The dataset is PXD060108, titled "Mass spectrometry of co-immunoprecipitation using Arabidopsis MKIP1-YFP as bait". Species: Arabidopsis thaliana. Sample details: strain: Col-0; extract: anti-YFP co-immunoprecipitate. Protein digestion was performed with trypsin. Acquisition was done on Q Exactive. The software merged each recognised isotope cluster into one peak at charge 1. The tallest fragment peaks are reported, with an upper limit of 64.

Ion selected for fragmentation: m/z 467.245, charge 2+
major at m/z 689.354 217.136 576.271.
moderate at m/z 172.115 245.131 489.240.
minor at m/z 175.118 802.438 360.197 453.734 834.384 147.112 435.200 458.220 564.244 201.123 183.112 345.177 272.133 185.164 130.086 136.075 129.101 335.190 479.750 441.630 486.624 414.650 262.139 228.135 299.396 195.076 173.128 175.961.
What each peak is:
175.118	y1
360.197	y3
489.240	y4
576.271	y5
689.354	y6
345.177	y6^2+
802.438	y7
245.131	b2
272.133	y2-17
217.136	a2
173.128	internal-IS-28
183.112	internal-IS-18
201.123	internal-IS
Ranking:
1. MIISEANR (high)
Mods: none
Formula: C38H68N12O13S
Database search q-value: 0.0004